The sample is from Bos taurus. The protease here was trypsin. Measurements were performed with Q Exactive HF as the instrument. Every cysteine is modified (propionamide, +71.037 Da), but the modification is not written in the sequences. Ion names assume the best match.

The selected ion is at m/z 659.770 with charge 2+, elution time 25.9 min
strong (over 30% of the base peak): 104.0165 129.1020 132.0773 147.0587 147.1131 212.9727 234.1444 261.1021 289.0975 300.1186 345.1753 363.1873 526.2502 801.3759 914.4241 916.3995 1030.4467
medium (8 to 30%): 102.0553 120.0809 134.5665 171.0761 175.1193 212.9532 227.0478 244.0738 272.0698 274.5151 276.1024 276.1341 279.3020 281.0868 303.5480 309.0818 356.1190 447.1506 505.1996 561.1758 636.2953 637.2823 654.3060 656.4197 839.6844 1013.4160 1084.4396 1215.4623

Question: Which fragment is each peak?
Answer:
102.06	immonium E
120.08	immonium F
129.10	y1-H2O
147.11	y1
234.14	y2
261.10	a2
272.07	b2-NH3
276.13	internal-FQ
289.10	b2
345.18	y3-H2O
363.19	y3
526.25	y4
636.30	y5-H2O
637.28	y5-NH3
654.31	y5
801.38	y6
916.40	y7
1013.42	y8-NH3
1030.45	y8

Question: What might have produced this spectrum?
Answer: NCNDFQYESK
Posterior probability: 99%

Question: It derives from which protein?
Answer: 14-3-3 protein eta (YWHAH, P68509), residues 111 to 120.

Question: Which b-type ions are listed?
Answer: b2.

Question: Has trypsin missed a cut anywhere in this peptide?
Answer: No.